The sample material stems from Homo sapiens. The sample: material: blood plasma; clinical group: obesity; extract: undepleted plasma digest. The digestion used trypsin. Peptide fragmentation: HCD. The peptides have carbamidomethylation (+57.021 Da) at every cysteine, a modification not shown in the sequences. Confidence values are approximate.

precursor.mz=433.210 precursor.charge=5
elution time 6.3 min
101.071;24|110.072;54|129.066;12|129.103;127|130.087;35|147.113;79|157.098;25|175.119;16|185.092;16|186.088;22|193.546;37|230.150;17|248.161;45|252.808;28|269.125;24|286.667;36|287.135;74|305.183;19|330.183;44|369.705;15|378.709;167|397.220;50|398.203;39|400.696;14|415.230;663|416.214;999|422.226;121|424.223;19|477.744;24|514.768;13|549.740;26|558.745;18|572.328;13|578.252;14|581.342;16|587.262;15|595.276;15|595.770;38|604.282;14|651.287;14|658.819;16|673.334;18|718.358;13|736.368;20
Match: QSLGHGQHGSGSGQSPSPSRGR picked at isotope +1
Match probability: 85%
Other candidates: nothing close
Source protein: Hornerin (HRNR, Q86YZ3); Observed mass: 2161.014 Da (M+1 peak); Stretches of unproven order: Q1-H8, G9-S12, P18-S19, R20-G21
Marked peaks: {"101.071": "a1", "110.072": "immonium H", "130.087": "y3 3+", "175.119": "y1", "252.808": "y7 3+", "286.667": "y5 2+", "330.183": "y6 2+", "369.705": "y7-H2O 2+", "378.709": "y7 2+", "422.226": "y8 2+", "477.744": "y9-NH3 2+", "514.768": "y10 2+", "558.745": "b12-NH3 2+", "572.328": "y5", "587.262": "b13-NH3 2+", "595.770": "b13 2+", "651.287": "b14-NH3 2+", "658.819": "y14 2+"}